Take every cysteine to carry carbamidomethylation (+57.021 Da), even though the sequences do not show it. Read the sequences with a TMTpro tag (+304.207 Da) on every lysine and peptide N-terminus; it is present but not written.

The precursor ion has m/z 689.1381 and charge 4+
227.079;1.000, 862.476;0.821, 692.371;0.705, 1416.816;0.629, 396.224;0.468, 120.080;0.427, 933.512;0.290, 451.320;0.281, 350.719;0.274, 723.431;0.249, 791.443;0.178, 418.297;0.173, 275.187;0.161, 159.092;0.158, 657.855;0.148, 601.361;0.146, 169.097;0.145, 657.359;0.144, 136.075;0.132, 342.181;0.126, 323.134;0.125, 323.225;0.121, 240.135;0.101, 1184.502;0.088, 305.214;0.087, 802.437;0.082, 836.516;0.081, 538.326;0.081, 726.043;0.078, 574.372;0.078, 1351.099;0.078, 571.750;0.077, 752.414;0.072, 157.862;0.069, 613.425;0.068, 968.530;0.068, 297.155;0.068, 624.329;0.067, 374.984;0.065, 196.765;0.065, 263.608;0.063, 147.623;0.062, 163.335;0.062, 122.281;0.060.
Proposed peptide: INCVAAVFSAPPFPAAIGSQK - very high, 99%
Mods: only the fixed ones | Formula: C114[13C]14H203N27[15N]4O33S | Theoretical neutral mass: 2752.5231 Da | Precursor mass error: +0.1 ppm | Matched intensity: 51% | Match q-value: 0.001 | Precursor neutral mass: 2752.523 Da
Peak labels:
mz,ion
120.080,imm. F
169.097,int. AP
240.135,int. PAA
305.214,tag ion
342.181,int. PPF
418.297,b1
451.320,y1
538.326,y8++
692.371,b3
723.431,y4
791.443,b4
836.516,y5
862.476,b5
933.512,b6
1416.816,y11

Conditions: Species sampled: Rattus norvegicus. Photo-proximity labeling with antibody-conjugated flavin photocatalysts was used in live primary rat neurons to biotinylate and recover proteins near the GluA1 subunit of AMPA receptors. Enriched proteins were quantified by TMT multiplexed proteomics to find interactors, leading to a calcium sensor involved in homeostatic plasticity. enzyme=trypsin. The mass spectrometer was Orbitrap Exploris 480. Peaks come from MaxQuant's processed lists, in which most multiply charged fragments are given as 1+.